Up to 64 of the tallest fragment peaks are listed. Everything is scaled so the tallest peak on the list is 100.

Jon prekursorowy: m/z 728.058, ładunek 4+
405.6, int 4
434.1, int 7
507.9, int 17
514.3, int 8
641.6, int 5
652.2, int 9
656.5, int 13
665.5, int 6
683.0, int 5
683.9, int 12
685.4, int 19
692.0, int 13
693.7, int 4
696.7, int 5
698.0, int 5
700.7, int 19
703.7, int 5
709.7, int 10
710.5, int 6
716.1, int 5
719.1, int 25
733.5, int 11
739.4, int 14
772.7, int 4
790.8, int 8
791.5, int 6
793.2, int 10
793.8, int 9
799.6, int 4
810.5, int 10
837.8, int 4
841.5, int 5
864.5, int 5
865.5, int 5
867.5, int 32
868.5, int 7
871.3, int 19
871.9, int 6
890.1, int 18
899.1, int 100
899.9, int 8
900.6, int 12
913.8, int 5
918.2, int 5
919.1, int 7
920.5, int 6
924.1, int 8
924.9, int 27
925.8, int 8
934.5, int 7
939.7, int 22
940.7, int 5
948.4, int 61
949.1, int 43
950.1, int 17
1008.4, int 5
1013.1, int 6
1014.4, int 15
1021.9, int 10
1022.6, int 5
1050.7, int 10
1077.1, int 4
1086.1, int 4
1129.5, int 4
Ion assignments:
mz,ion
507.9,y9^2
514.3,b4
652.2,y5
656.5,y12-H2O^2
665.5,y12^2
683.9,b11^2
685.4,y18^3
700.7,b18^3
733.5,b12^2
739.4,y6
790.8,b13^2
810.5,y7
841.5,b14^2
867.5,y8
868.5,y8+i
890.1,b15-H2O^2
899.1,b15^2
924.9,y24^3
948.4,b16^2
1014.4,y9
1021.9,b17^2
1050.7,b18^2
1086.1,b19^2
1129.5,b20^2
Peptide: HC[Carbamidomethyl]TDQQSENHEVDTDVFGASC[Carbamidomethyl]TTHK[Label:13C(6)] (0.99)
Chemical formula: C110[13C]6H175N37O47S2 | Matched intensity: 56% | Cleavages seen: 13 of 24 | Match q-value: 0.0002

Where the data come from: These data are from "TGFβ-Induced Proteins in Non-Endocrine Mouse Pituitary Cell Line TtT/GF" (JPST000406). Sample species: Mus musculus. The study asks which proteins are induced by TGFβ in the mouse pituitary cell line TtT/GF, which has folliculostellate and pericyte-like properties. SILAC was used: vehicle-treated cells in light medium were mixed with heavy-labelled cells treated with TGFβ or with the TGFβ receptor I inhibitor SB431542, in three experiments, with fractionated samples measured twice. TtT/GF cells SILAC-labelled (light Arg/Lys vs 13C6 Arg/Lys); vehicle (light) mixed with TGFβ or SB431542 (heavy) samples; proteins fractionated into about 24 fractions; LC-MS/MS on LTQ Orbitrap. Proteolytic enzyme: trypsin. Spectrometer: LTQ Orbitrap. MS2 resolution: low (0.5 m/z tolerance).